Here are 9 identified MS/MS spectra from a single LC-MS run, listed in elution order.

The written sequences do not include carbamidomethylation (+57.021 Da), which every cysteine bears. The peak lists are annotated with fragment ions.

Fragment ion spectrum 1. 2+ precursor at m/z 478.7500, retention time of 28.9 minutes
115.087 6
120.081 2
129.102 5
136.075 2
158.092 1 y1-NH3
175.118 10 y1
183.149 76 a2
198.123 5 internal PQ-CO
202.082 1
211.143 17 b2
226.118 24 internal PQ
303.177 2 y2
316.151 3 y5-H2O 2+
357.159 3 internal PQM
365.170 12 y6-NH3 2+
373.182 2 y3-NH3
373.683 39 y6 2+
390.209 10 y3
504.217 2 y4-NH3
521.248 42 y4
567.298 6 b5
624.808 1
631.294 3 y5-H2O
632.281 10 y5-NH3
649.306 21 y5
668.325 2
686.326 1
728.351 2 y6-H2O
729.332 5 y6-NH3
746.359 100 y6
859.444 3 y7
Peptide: PLPQMSQR (near certain, 99%)
Matched intensity: 95%
Source protein: Zinc finger RNA-binding protein (ZFR, Q96KR1)
Organism: Homo sapiens

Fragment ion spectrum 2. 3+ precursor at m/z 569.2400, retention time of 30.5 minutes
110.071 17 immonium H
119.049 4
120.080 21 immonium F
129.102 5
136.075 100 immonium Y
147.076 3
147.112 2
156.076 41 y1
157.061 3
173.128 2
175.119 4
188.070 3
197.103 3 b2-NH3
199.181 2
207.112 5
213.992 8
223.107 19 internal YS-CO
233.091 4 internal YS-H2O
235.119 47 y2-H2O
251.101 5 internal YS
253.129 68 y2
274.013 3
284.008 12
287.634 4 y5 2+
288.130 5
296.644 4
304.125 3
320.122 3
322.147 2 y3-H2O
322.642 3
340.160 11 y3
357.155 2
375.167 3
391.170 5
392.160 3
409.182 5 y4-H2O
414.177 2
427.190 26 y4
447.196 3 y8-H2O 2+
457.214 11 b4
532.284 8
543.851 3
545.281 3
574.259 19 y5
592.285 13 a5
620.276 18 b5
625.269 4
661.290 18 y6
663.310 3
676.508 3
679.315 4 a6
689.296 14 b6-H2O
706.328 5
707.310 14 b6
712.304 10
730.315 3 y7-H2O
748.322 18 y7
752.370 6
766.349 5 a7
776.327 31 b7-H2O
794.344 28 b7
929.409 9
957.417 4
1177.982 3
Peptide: GRENYSSYSSFSSPH picked at isotope +1 (very likely, 90%)
Matched intensity: 79%
Source protein: DBIRD complex subunit ZNF326 (ZNF326, Q5BKZ1)
Organism: Homo sapiens

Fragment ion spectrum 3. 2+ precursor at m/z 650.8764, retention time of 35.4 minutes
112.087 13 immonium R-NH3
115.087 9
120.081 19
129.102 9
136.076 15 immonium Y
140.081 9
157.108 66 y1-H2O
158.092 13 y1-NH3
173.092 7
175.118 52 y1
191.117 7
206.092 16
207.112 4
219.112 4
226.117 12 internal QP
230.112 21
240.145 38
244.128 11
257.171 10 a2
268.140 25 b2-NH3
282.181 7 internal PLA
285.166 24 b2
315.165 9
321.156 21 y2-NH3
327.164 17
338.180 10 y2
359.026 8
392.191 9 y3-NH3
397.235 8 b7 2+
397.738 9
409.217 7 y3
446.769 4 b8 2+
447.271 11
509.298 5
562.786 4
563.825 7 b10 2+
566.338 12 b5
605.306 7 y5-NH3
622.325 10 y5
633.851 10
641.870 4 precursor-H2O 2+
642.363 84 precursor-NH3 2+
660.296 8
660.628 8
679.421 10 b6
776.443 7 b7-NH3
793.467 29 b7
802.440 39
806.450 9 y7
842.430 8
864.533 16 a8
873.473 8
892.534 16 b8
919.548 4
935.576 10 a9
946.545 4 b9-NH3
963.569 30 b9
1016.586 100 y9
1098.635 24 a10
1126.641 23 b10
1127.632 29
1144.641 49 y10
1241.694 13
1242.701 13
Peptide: RQPLALNVAYR (near certain, 99%)
Matched intensity: 68%
Source protein: Interleukin enhancer-binding factor 2 (ILF2, Q12905)
Organism: Homo sapiens

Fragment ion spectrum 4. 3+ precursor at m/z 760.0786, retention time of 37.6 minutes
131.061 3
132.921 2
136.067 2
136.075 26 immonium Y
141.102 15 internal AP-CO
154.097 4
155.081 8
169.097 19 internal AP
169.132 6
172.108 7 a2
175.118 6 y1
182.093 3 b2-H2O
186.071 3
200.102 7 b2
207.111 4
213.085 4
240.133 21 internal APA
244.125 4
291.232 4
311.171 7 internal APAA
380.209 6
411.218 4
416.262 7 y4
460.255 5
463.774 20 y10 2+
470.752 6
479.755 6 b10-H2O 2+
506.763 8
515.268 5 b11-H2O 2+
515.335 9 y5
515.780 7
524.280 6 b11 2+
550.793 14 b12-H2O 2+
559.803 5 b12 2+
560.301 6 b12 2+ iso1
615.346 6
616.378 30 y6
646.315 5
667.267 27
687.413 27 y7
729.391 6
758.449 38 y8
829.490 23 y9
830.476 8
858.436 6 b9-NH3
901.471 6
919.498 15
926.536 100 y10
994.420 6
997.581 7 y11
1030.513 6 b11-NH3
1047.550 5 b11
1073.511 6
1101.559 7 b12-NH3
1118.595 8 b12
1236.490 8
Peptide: QAPVAAHTVTAAYAPAAATVAVAR (near certain, 99%)
Matched intensity: 72%
Source protein: Zinc finger RNA-binding protein (ZFR, Q96KR1)
Organism: Homo sapiens

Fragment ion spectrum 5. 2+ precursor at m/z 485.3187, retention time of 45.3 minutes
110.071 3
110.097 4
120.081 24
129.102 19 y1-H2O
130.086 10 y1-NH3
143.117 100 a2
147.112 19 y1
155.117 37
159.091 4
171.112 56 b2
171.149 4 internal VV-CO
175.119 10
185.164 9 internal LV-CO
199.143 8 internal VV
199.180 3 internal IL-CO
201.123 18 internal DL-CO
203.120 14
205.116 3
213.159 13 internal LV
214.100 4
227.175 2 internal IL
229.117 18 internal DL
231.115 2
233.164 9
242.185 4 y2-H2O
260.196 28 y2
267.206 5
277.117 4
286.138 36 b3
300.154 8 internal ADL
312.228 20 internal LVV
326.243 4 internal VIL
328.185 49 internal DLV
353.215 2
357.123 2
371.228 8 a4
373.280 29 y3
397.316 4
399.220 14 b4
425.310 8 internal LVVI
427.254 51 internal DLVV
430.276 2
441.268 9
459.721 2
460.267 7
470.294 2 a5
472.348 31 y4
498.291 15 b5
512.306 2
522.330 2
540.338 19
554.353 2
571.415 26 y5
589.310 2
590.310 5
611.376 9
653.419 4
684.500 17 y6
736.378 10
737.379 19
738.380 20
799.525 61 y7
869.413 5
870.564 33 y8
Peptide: VADLVVILK (near certain, 99%)
Matched intensity: 74%
Source protein: Interleukin enhancer-binding factor 2 (ILF2, Q12905)
Organism: Homo sapiens

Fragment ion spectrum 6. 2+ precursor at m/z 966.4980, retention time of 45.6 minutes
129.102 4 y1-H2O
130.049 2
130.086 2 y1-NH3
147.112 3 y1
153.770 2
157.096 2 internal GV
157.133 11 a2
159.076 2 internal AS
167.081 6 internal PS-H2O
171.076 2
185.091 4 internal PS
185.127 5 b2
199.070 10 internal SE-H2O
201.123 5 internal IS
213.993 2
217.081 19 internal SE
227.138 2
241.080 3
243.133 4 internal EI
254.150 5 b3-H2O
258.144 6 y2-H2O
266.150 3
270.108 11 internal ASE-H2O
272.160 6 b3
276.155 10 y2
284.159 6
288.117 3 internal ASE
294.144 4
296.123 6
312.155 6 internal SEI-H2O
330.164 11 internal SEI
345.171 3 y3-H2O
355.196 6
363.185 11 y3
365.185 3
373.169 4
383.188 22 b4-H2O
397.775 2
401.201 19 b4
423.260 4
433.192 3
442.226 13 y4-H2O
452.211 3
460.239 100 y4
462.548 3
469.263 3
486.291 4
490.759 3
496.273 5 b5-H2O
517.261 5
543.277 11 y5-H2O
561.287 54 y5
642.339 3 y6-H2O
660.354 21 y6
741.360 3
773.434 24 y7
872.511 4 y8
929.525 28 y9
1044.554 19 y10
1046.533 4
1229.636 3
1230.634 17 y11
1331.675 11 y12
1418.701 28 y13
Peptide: LASEISTWDGVIVTPSEK (near certain, 99%)
Matched intensity: 86%
Source protein: Interleukin enhancer-binding factor 2 (ILF2, Q12905)
Organism: Homo sapiens

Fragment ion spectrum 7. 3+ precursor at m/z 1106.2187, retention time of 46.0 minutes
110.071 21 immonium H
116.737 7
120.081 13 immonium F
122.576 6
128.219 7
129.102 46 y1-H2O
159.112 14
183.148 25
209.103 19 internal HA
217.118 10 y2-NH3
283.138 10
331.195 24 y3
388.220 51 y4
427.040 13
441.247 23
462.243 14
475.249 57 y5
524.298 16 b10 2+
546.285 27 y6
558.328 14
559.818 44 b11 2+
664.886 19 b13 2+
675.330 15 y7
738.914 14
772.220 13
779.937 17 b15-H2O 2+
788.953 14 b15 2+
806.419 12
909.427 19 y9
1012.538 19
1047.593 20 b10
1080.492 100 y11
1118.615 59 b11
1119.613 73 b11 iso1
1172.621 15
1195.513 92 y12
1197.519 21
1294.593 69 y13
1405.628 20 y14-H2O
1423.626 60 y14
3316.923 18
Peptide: KLVSQTGPVHAPIFTMSVEVDGNSFEASGPSK (very likely, 90%)
Matched intensity: 79%
Source protein: Interleukin enhancer-binding factor 3 (ILF3, Q12906)
Organism: Homo sapiens

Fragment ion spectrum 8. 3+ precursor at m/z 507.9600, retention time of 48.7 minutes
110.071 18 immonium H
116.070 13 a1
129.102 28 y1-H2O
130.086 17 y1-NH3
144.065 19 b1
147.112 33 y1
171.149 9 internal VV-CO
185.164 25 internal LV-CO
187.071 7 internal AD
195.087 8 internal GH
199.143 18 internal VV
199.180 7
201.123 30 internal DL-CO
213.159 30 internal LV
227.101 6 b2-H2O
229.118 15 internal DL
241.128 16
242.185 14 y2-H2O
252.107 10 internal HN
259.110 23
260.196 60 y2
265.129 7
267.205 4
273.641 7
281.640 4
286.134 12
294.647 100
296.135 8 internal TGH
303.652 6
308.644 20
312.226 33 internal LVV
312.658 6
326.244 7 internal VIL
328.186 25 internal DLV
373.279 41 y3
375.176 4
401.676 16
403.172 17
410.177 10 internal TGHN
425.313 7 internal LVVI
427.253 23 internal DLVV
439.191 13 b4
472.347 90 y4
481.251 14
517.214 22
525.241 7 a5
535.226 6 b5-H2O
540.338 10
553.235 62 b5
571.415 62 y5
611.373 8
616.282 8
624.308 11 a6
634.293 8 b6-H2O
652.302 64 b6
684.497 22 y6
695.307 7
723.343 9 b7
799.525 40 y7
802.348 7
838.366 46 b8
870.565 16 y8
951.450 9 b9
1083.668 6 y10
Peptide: [+42.0106]-TTGHNVADLVVILK (very likely, 90%)
Matched intensity: 75%
Source protein: Interleukin enhancer-binding factor 2 (ILF2, Q12905)
Organism: Homo sapiens

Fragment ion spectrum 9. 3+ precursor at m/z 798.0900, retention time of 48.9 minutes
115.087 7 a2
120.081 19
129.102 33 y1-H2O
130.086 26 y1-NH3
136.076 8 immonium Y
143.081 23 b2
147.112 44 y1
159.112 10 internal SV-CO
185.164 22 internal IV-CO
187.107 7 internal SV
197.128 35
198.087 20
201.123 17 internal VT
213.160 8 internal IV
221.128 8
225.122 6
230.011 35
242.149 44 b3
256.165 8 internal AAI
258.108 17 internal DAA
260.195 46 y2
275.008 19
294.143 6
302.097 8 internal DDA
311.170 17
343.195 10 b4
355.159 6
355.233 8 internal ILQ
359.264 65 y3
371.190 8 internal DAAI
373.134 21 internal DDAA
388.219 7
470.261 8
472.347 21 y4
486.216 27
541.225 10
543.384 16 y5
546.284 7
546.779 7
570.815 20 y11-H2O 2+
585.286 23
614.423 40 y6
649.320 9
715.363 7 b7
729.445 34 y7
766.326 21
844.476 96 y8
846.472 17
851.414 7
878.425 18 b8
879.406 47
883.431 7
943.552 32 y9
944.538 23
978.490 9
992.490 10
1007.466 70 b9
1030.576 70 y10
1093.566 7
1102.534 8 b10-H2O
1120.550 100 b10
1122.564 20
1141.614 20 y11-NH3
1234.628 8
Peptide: AAVTEDKYEILQSVDDAAIVIK picked at isotope +1 (very likely, 90%)
Matched intensity: 69%
Source protein: Interleukin enhancer-binding factor 3 (ILF3, Q12906)
Organism: Homo sapiens

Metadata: The sample was taken from Homo sapiens. Ions fragmented via HCD.